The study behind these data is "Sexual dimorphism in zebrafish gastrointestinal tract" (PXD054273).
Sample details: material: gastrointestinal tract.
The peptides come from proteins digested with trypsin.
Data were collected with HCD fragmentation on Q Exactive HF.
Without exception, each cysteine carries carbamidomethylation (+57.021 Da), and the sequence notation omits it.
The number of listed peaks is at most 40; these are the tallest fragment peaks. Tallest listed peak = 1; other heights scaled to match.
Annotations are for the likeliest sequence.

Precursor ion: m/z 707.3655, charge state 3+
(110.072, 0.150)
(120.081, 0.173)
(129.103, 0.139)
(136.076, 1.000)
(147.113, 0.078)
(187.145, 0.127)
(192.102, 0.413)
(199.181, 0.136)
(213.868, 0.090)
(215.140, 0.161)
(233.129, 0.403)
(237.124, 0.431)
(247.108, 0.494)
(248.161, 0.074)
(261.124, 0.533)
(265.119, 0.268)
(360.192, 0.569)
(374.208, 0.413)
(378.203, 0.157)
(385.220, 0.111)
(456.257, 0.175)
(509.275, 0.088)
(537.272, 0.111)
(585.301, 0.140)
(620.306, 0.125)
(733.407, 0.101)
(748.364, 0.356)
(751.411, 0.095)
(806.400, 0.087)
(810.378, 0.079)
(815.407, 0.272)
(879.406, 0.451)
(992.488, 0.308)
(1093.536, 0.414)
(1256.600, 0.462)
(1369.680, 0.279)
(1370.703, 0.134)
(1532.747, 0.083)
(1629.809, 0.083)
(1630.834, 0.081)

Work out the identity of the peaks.
ion	m/z
imm. H	110.072
y1-H2O	129.103
imm. Y	136.076
y1	147.113
internal-TL-CO	187.145
internal-TL	215.140
internal-PY-CO	233.129
a2	237.124
b2-H2O	247.108
y2	248.161
internal-PY	261.124
b2	265.119
b3-H2O	360.192
internal-LPY	374.208
b3	378.203
y3	385.220
y4	456.257
internal-PYLY	537.272
y5	585.301
y6	748.364
b6	751.411
y13-H2O^2+	806.400
y13^2+	815.407
y7	879.406
y8	992.488
y9	1093.536
y10	1256.600
y11	1369.680
y12	1532.747
y13	1629.809

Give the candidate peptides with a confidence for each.
#1 YTLLPYLYTLMYEAHTK (near certain)

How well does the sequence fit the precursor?
A theoretical m/z of 707.3639 puts the error at +2.2 ppm.

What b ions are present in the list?
b2, b3 and b6.